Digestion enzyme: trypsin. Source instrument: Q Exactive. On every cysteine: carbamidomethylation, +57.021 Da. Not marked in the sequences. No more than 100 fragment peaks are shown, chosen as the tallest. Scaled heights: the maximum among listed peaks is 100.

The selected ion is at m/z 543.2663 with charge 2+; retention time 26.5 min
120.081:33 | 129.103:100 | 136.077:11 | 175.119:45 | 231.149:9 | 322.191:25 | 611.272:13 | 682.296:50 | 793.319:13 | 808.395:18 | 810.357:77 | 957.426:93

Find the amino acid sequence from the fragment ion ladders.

Neutral precursor mass: 1084.518 Da, from m/z 543.2663 at charge 2+.

Start at 19.018 (water plus a proton) and follow the y series from the C-terminus:
y1 175.119: +156.101 = R
y2 322.191: +147.072 = F
y4 611.272: +289.081 = tentatively C(+57.02) + E, order unknown
y5 682.296: +71.024 = A
y6 810.357: +128.061 = Q
y7 957.426: +147.069 = F
Remainder from the last y ion to MH+: 128.10 = K

These steps get as far as KFQA[289.081]FR, leaving the gaps open.

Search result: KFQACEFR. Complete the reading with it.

- C(+57.02)E: calculated 289.073, observed 289.081
Peptide mass: 1084.512 Da (calculated).

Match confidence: high
Interpreted peaks: imm F (120.08) | y1 (175.12) | y2 (322.19) | y4 (611.27) | y5 (682.30) | y6-NH3 (793.32) | y6 (810.36) | y7 (957.43)